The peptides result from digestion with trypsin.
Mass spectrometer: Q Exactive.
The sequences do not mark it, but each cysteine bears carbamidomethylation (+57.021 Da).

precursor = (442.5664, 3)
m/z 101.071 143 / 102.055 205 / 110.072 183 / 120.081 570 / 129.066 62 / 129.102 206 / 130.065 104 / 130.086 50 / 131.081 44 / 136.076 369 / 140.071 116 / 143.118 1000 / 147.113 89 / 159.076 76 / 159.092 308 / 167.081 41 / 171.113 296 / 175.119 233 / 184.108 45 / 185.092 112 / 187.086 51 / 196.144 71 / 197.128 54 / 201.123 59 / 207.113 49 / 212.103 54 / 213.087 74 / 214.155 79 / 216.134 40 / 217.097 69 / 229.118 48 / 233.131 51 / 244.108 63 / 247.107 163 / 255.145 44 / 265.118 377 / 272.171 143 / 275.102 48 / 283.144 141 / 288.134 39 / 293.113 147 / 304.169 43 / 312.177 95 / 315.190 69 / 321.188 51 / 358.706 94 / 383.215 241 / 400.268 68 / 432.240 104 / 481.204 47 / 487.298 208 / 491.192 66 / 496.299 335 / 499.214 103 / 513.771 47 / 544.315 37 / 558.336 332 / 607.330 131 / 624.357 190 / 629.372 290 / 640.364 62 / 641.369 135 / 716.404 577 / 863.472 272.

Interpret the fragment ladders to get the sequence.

From precursor m/z 442.5664 and charge 3+, the neutral mass comes to 1324.677 Da.

y series | from C-terminus | start H2O + H+ (19.018):
y1 175.119: +156.101 = R
y2 272.171: +97.052 = P
y3 400.268: +128.097 = K
y4 487.298: +87.030 = S
y5 558.336: +71.038 = A
y6 629.372: +71.036 = A
y7 716.404: +87.032 = S
y8 863.472: +147.068 = F
From the last y ion up to MH+: 462.21 = a stretch that the mass alone does not identify

From these steps alone: {462.21}FSAASKPR.

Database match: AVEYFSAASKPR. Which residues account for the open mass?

462.21 Da is AVEY, whose residues add up to 462.211.
Peptide mass: 1324.678 Da (calculated).

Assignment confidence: 0.99
Labelled peaks: {"175.119": "y1+", "272.171": "y2+", "400.268": "y3+", "487.298": "y4+", "558.336": "y5+", "629.372": "y6+", "315.190": "y6++", "716.404": "y7+", "358.706": "y7++", "863.472": "y8+", "432.240": "y8++", "513.771": "y9++", "171.113": "b2+", "255.145": "y2-NH3+", "143.118": "a2+", "131.081": "int(SA-CO)", "159.076": "int(SA)", "201.123": "int(VE-CO)", "216.134": "int(SK)", "229.118": "int(VE)", "265.118": "int(EY-CO)", "275.102": "int(EY-H2O)", "293.113": "int(EY)", "102.055": "E immonium", "120.081": "F immonium", "136.076": "Y immonium"}